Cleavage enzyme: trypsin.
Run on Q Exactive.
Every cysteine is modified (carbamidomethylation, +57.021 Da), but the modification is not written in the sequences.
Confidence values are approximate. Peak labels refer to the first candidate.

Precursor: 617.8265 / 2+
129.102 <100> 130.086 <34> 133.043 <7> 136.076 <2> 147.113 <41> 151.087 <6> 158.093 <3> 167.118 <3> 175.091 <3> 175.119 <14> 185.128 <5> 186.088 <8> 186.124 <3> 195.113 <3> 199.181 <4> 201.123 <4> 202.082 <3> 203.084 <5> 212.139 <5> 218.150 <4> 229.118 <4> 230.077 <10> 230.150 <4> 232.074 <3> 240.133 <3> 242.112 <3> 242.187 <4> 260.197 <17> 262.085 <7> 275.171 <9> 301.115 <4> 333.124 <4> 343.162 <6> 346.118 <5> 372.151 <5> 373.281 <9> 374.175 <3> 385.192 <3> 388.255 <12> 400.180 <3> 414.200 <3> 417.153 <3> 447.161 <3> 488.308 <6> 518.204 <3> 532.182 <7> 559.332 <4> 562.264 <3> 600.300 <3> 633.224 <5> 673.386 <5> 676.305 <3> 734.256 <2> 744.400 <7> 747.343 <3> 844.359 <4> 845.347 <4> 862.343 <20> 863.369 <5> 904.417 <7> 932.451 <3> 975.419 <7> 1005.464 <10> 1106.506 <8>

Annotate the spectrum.
129.102 y1-H2O | 130.086 y1-NH3 | 133.043 Imm-C(cam) | 147.113 y1 | 212.139 b2-H2O | 230.150 b2 | 242.187 y2-H2O | 260.197 y2 | 301.115 internal NAD | 333.124 internal TCA | 346.118 internal CAN | 372.151 internal ANAD | 373.281 y3 | 374.175 b7++ | 414.200 internal NADL | 417.153 internal CANA | 447.161 internal TCAN | 488.308 y4 | 562.264 b5 | 673.386 y6 | 676.305 b6 | 747.343 b7 | 844.359 b8-H2O | 845.347 b8-NH3

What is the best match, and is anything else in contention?
KTTCANADLLK, probability 0.99

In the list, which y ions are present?
y1, y2, y3, y4 and y6.

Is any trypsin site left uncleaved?
Cleavage did not occur after K1; the total is 1.